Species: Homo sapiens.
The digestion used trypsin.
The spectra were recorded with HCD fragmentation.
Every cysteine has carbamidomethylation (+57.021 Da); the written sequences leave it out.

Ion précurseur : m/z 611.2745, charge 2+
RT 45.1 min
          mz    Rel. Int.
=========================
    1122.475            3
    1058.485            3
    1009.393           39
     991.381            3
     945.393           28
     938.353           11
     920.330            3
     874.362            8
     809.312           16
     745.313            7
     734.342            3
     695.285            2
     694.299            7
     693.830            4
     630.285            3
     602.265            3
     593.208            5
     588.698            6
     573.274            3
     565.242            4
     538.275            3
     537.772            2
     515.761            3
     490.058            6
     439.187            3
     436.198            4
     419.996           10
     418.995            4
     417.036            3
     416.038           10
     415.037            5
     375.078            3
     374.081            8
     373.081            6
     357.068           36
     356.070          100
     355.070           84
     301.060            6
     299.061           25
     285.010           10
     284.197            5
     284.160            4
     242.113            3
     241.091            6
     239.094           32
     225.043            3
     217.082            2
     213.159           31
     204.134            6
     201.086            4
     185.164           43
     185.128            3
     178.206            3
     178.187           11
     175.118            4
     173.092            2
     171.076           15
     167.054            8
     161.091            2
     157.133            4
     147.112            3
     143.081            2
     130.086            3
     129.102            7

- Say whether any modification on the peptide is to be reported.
  Yes, as follows: oxidation on M8.

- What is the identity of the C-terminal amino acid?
  The residue is arginine (R).

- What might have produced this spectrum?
  1. VLAEDEEM(+15.99)NR - almost certain, 99%

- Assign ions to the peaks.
  175.118 (y1), 185.164 (a2), 213.159 (b2), 284.197 (b3), 436.198 (y3), 565.242 (y4), 602.265 (prec-H2O 2+), 630.285 (y5-CH4SO), 745.313 (y6-CH4SO), 809.312 (y6), 938.353 (y7), 945.393 (y8-CH4SO), 991.381 (y8-H2O), 1009.393 (y8), 1122.475 (y9)

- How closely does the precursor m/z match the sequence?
  Since the calculated m/z is 611.2744, the error works out to +0.1 ppm.

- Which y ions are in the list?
  y1, y3, y4, y6, y7, y8 and y9.